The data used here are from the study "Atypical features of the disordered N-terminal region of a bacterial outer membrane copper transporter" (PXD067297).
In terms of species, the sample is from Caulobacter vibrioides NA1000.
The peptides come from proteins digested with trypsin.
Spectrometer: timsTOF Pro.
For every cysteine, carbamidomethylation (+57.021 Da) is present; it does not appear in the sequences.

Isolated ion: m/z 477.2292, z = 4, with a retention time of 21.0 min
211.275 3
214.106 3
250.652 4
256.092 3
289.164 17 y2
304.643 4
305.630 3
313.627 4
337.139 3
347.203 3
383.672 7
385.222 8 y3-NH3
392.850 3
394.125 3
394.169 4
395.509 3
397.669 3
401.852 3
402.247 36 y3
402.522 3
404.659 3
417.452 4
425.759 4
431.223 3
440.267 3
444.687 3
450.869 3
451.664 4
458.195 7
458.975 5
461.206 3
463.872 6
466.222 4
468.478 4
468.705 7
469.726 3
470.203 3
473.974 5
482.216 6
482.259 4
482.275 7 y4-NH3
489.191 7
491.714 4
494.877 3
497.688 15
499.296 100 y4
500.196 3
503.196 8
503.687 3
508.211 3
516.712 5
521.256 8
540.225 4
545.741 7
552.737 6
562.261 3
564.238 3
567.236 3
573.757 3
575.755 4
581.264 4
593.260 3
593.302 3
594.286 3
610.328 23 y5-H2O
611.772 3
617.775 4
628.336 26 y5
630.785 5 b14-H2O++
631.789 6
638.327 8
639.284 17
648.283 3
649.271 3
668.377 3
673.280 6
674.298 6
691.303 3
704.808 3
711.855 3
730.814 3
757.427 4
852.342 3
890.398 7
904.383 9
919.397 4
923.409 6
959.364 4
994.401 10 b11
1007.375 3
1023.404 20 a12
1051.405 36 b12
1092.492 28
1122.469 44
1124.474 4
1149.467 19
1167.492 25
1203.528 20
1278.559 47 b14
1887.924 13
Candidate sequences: {"GESAPAVATGDGVKEPLNR + a potassium ion in place of a proton (+37.956 Da) (site open)": "about even, 40%"}